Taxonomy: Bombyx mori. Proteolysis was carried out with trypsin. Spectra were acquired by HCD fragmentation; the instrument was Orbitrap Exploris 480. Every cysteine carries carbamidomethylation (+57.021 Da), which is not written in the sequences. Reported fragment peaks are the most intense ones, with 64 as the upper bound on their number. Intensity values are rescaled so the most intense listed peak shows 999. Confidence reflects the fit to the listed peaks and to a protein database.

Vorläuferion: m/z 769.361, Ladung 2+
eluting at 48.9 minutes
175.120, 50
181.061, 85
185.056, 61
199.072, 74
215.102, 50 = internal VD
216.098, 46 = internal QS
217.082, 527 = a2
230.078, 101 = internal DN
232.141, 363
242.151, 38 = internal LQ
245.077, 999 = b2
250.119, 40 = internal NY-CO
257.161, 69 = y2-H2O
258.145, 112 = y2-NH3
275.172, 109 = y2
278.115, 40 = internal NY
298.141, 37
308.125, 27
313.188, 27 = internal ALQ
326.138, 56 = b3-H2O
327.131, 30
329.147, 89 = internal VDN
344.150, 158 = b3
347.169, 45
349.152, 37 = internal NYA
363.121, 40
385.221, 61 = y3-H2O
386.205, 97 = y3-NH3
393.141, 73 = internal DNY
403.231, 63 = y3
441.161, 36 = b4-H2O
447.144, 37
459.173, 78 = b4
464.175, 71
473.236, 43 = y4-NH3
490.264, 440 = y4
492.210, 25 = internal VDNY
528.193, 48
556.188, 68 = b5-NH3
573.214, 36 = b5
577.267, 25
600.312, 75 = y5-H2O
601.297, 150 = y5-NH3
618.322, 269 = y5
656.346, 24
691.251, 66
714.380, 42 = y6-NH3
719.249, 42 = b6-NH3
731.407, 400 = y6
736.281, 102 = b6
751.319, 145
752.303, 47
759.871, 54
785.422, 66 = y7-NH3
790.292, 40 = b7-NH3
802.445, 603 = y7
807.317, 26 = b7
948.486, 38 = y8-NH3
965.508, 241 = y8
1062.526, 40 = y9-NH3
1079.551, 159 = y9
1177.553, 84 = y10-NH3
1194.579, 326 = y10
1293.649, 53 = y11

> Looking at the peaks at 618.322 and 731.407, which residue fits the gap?
Observed difference: 113.085. Matching residue: leucine or isoleucine (L/I). Residue mass: 113.084.

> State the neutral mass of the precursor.
The calculation (m/z − 1.00728) × 2 returns 1536.707 Da.

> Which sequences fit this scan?
- DEVDNYALQSQQK: confident, 99%

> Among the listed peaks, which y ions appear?
y2, y3, y4, y5, y6, y7, y8, y9, y10 and y11.

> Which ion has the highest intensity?
m/z 245.077 = b2; the first 2 residues (DE), charge 1+.